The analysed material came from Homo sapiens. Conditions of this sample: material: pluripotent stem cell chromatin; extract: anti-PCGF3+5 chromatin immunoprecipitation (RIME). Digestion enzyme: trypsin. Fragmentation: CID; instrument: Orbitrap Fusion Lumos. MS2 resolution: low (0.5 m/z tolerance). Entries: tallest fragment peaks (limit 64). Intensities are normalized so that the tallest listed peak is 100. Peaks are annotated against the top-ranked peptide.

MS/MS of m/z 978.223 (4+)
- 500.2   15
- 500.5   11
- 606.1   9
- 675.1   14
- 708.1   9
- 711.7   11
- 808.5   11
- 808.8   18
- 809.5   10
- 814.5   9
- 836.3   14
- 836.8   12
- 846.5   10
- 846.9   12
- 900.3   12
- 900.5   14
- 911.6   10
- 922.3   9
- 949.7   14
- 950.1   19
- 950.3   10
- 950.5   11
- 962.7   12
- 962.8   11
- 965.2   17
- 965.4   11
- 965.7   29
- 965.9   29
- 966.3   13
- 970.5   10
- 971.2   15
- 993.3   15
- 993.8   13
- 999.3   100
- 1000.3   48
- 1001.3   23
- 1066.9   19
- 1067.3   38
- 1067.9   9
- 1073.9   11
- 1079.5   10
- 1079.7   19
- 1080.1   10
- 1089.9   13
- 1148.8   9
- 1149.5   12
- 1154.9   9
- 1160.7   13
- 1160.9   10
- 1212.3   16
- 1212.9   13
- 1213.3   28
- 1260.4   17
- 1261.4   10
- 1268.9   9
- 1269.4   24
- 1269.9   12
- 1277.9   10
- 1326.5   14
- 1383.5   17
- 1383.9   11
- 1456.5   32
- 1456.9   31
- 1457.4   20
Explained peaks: y_8++ (500.2) | b_3 (606.1) | y_5 (675.1) | y_13++ (808.5) | b_9++ (836.3) | b_10++ (900.5) | y_8 (999.3) | y_8 isotope (1000.3) | b_15++ (1212.3) | y_10 (1260.4) | y_10 isotope (1261.4) | b_16++ (1269.4) | b_19++ (1456.5)
Putative peptide: (tmtpro)-ADN(deam)NFN(deam)K(tmtpro)EQQNAFYEILNM(ox)PNLNEEQR (prob. 20%) / (tmtpro)-ADN(deam)N(deam)FNK(tmtpro)EQQNAFYEILNM(ox)PNLNEEQR (prob. 20%) / (tmtpro)-ADNN(deam)FN(deam)K(tmtpro)EQQNAFYEILNM(ox)PNLNEEQR (prob. 5%) / another sequence or form (prob. 55%)
The fragments leave the site open.